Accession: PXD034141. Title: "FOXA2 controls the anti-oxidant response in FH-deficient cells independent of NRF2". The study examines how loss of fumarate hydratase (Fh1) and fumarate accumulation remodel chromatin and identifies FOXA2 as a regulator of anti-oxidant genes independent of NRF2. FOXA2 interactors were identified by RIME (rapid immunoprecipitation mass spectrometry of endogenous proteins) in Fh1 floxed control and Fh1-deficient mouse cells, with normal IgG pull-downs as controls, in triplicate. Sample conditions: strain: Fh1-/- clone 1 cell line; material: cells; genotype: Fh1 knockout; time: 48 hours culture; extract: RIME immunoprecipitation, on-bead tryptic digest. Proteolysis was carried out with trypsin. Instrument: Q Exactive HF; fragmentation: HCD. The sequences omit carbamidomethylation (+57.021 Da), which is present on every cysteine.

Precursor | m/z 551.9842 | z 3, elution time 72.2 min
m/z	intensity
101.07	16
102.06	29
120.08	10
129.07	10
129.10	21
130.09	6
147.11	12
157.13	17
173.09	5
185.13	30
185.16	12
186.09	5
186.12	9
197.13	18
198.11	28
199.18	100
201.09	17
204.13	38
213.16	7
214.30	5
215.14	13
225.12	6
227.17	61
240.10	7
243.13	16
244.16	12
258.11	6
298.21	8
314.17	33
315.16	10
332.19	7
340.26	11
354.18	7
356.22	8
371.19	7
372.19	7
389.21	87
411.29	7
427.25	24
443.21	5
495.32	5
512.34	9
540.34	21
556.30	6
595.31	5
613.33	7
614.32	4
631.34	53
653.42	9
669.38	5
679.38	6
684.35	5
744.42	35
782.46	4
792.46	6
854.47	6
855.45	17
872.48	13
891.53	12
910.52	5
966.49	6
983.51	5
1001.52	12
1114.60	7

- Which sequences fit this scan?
  #1 ILLAELEQLK(+114.03)GQGK	90%

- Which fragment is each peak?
  a2 at 199.18, y4 at 389.21, b2 at 227.17, y5 at 631.34, y2 at 204.13, y6 at 744.42, int. LAE at 314.17, int. LA at 185.13, immonium E at 102.06, int. LLAE at 427.25, b5 at 540.34, y1-H2O at 129.10, int. LA-CO at 157.13, y7-NH3 at 855.45, int. AE at 201.09, immonium Q at 101.07, int. EL at 243.13, int. EL-CO at 215.14, y7 at 872.48, y8 at 1001.52, y1 at 147.11, b3 at 340.26, y3-NH3 at 315.16, b6 at 653.42, a5 at 512.34, y2-H2O at 186.12, int. LK(+114.03) at 356.22, int. LLA at 298.21, y4-NH3 at 372.19, y10-H2O++ at 613.33, int. EQ-H2O at 240.10, y9 at 1114.60, int. LEQ at 371.19, y3 at 332.19, b4 at 411.29, int. EQ at 258.11, int. EL-H2O at 225.12, y1-NH3 at 130.09, int. AE-CO at 173.09, y8-H2O at 983.51, int. GQ at 186.09, int. AELE at 443.21, b8 at 910.52, y5-NH3 at 614.32, b7 at 782.46

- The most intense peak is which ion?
  m/z 199.18 represents a2, namely the first 2 residues (IL), charge 1+, minus CO.

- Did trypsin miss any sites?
  None present.